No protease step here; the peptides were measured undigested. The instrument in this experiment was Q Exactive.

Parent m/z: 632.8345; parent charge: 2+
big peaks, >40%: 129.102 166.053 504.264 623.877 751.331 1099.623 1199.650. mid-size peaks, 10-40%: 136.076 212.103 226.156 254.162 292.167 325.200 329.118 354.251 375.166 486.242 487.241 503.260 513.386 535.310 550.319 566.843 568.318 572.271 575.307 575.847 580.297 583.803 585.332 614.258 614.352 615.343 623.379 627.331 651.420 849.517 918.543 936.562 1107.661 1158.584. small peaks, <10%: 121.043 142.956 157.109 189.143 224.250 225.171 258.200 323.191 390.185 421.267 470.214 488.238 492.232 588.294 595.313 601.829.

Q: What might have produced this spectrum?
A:
- KPKPLSPTSYM(ox)	99%

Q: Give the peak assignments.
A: immonium Y 136.076; y(1) 166.053; b(2) 226.156; y(2) 329.118; b(3) 354.251; b(10)(2+) 550.319; y(5) 614.258; b(6) 651.420; b(8) 849.517; b(9)-H2O 918.543; b(9) 936.562; b(10) 1099.623

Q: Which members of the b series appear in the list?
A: b2, b3, b6, b8, b9 and b10.

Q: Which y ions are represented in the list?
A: y1, y2 and y5.

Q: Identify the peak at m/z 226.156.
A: m/z 226.156 is identified as b(2), representing the first 2 residues (KP), charge 1+.